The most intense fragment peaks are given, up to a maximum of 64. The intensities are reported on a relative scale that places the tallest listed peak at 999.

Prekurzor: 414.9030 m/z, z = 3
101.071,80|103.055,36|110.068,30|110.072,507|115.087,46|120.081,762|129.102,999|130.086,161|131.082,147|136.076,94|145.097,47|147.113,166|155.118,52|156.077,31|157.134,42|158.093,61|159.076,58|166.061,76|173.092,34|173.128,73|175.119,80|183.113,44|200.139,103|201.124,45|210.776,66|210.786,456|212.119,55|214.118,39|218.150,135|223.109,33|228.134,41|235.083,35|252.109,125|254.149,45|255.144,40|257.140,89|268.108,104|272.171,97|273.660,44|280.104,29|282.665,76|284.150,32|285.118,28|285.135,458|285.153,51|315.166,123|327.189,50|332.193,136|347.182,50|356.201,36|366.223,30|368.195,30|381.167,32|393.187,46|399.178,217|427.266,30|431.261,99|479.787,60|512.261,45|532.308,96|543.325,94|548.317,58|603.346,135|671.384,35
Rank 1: FHNLKATVNAK (confidence 99%)
Backbone bonds with an ion: 10 of 10
Stretches of unproven order: none
Peak identities:
Imm-H	110.072
Imm-F	120.081
y1-18	129.102
y1-17	130.086
int. AT-28	145.097
y1	147.113
int. AT	173.092
y2-18	200.139
y2-17	201.124
int. VN	214.118
y2	218.150
int. NL	228.134
int. HN	252.109
a2	257.140
b2	285.135
int. VNA	285.153
y3-17	315.166
y3	332.193
b6(2+)	356.201
y7(2+)	366.223
b3-18	381.167
b3	399.178
int. NLKA	427.266
y4	431.261
y9(2+)	479.787
b4	512.261
y5	532.308
y10(2+)	548.317
y6	603.346

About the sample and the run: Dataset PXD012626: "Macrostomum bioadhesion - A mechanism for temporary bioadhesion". The sample originates from Macrostomum lignano. Sample conditions: strain: DV1. The peptides come from proteins digested with trypsin. Setup: Q Exactive, HCD.